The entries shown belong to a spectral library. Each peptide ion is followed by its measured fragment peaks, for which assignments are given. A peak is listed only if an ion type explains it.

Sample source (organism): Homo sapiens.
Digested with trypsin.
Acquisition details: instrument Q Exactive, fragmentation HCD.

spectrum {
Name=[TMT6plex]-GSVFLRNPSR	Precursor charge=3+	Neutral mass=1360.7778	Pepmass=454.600
Mass	INTENSITY	annotation
120.081	608	Imm-F
158.092	234	y1-17
175.119	999	y1
230.170	721	whole tag
342.178	139	y3-17
359.203	449	y3
374.224	568	b2
445.298	264	a3
456.221	259	y4-17
473.246	391	y4
473.292	971	b3
502.298	375	b7(2+)
592.366	70	a4
612.320	297	y5-17
620.360	693	b4
725.407	259	y6-17
872.470	328	y7-17
}
Reliability: almost certain

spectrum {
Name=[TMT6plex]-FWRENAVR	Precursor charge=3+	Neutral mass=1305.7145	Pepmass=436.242
Mass	INTENSITY	annotation
120.081	378	Imm-F
158.092	304	y1-17
159.091	460	Imm-W
175.118	999	y1
230.169	841	whole tag
274.186	129	y2
345.223	180	y3
349.242	233	a1
360.211	136	b3(2+)
377.237	467	b1
442.241	143	y4-17
459.267	298	y4
465.746	188	y7(2+)
481.754	328	b5(2+)
517.272	147	b6(2+)
563.314	196	b2
570.298	120	y5-18
588.307	325	y5
702.388	193	b3-17
727.381	178	y6-17
913.462	279	y7-17
}
Reliability: highly likely

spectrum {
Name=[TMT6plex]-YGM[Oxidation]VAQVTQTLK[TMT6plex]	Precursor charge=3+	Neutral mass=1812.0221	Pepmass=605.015
Mass	INTENSITY	annotation
136.076	104	Imm-Y
212.103	68	internal-TQ-18
230.113	71	internal-TQ
230.170	932	whole tag
365.238	153	a1
376.276	999	y1
450.255	177	b2
489.359	472	y2
533.295	82	b3-64
590.408	430	y3
597.290	464	b3
632.363	110	b4-64
668.362	100	a4
696.358	465	b4
701.442	123	y4-17
703.398	144	b5-64
718.467	152	y4
767.396	273	b5
819.514	209	y5
831.457	200	b6-64
895.453	279	b6
}
Reliability: almost certain